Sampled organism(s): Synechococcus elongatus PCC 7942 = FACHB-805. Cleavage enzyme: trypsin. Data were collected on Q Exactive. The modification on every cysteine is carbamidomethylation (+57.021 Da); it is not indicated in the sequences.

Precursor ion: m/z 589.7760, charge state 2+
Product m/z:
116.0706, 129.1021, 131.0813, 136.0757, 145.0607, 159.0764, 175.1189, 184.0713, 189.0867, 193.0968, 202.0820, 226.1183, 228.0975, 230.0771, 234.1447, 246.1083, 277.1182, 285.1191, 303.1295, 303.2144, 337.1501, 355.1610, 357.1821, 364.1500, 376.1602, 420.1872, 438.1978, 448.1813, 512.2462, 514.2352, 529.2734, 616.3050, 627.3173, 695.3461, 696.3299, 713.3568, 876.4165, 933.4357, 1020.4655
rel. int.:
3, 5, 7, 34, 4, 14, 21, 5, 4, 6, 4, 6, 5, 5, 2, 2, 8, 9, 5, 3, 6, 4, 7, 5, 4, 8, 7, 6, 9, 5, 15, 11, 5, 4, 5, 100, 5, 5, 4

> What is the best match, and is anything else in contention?
TGSGYPSPQER
Match probability: 0.99
Runners-up: n/a

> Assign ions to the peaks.
131.0813: a2 | 136.0757: immonium Y | 145.0607: int. GS | 159.0764: b2 | 175.1189: y1 | 184.0713: int. GSG-H2O | 202.0820: int. GSG | 226.1183: int. PQ | 228.0975: b3-H2O | 246.1083: b3 | 285.1191: b4-H2O | 303.1295: b4 | 337.1501: int. PQE-H2O | 355.1610: int. PQE | 357.1821: y6²⁺ | 448.1813: b5-H2O | 512.2462: y4-NH3 | 529.2734: y4 | 616.3050: y5 | 695.3461: y6-H2O | 696.3299: y6-NH3 | 713.3568: y6 | 876.4165: y7 | 933.4357: y8 | 1020.4655: y9

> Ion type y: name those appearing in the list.
y1, y4, y5, y6, y7, y8 and y9.

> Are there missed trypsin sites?
It has none.